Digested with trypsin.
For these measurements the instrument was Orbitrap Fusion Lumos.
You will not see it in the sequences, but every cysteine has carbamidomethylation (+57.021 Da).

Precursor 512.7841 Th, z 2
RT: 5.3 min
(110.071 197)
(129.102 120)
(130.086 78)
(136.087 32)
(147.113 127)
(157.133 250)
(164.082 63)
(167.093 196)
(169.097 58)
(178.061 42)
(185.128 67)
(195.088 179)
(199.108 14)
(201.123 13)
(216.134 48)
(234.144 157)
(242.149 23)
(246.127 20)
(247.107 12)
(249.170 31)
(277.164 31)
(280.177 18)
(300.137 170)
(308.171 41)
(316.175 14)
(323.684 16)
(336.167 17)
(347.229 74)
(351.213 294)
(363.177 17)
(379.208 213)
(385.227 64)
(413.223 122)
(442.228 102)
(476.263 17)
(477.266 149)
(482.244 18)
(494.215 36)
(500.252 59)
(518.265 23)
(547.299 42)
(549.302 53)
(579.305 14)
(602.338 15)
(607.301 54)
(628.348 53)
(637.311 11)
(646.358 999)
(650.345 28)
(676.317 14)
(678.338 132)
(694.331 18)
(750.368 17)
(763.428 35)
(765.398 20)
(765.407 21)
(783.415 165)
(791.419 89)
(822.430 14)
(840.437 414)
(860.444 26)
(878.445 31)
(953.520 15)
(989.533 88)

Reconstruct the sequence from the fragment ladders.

The precursor ion (m/z 512.7841, charge 2+) has a neutral mass of 1023.554 Da.

y series from the C-terminal end, starting value H2O + H+ (19.018):
y1 147.113: +128.095 = K
y2 234.144: +87.031 = S
y3 347.229: +113.085 = L/I
y5 549.302: +202.073 = a gap (could be A + M, or D + S, in either order)
y6 646.358: +97.056 = P
y7 783.415: +137.057 = H
y8 840.437: +57.022 = G
y9 953.520: +113.083 = L/I
Last y ion to whole peptide (MH+): 71.04 = A

Reading the b ions from the N-terminus, with a proton (1.007) as the start:
b2 185.128: +184.121 = a gap (could be A + L/I, in either order)
b3 242.149: +57.021 = G
b4 379.208: +137.059 = H
b5 476.263: +97.055 = P
b6 547.299: +71.036 = A
b7 678.338: +131.039 = M
b8 791.419: +113.081 = L/I
b9 878.445: +87.026 = S
Remainder from the last b ion to MH+ minus water: 128.11 = K

Match = ALGHPAMLSK, mass (calc.) = 1023.554 Da. The ladders do not distinguish L from I.

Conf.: 0.99
What each peak is:
ion	m/z
y6	646.358
y8	840.437
a4	351.213
a2	157.133
b4	379.208
Imm-H	110.071
internal-GH-CO	167.093
internal-GH	195.088
internal-PAM	300.137
y7	783.415
y2	234.144
y9²⁺	477.266
b7	678.338
y1	147.113
internal-PAML	413.223
y1-H2O	129.102
b8	791.419
y1-NH3	130.086
y3	347.229
b2	185.128
internal-PAMLS	500.252
internal-PA	169.097
y5	549.302
y6-H2O	628.348
y2-H2O	216.134
b6	547.299
internal-LGH	308.171
a8	763.428
b9	878.445
a7	650.345
b9-H2O	860.444
b3	242.149
y7-H2O	765.407
b5	476.263
internal-GHPA	363.177
y6²⁺	323.684
y9	953.520
y8-H2O	822.430
internal-LS	201.123